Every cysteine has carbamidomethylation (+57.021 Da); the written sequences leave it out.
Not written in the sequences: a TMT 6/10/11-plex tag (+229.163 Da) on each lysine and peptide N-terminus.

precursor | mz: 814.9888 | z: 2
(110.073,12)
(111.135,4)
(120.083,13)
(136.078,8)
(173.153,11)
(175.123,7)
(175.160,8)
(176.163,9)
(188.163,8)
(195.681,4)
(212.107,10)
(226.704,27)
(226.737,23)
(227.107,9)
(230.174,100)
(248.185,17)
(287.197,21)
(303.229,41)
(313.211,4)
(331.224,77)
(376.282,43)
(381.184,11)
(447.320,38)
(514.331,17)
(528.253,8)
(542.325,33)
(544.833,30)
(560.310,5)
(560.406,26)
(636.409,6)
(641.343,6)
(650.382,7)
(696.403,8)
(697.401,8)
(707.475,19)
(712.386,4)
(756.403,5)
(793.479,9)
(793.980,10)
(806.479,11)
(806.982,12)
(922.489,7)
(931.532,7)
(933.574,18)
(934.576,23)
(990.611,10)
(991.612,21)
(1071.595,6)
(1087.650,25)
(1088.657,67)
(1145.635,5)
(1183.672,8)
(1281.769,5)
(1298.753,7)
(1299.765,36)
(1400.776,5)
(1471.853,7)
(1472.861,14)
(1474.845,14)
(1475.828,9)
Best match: TPNPGPEFIAK
Confidence: firm
PTMs: only the fixed ones | Calculated mass: 1627.9339 Da | Intensity explained: 53% | Measured neutral mass: 1627.963 Da
Fragment assignments: y1 376.282, y2 447.320, y3 560.406, y4 707.475, y6 933.574, y7 990.611, y8 1087.650, y10 1298.753, b1 331.224, b3 542.325, b5 696.403, b7 922.489, y9-H2O 1183.672, a1 303.229, a3 514.331, p-NH3++ 806.479, int PGPE 381.184, int PGPEF 528.253, int PGPEFI 641.343, Imm-F 120.083, intact tag 230.174, p-NH3++ isotope 806.982

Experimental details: Organism(s): Arabidopsis thaliana. The study compares the proteome response to endoplasmic reticulum stress, induced by tunicamycin, in seedlings of two Arabidopsis ecotypes (Col and Ler) differing in stress sensitivity, with a bzip28 bzip60 double mutant in the Col background as a further control. Untreated and treated seedlings were analysed in three biological replicates using TMT isobaric labelling, so each run holds a mix of conditions. Sample details: material: whole seedlings. Cleavage enzyme: trypsin. Fragmentation by HCD; spectra measured on Q Exactive.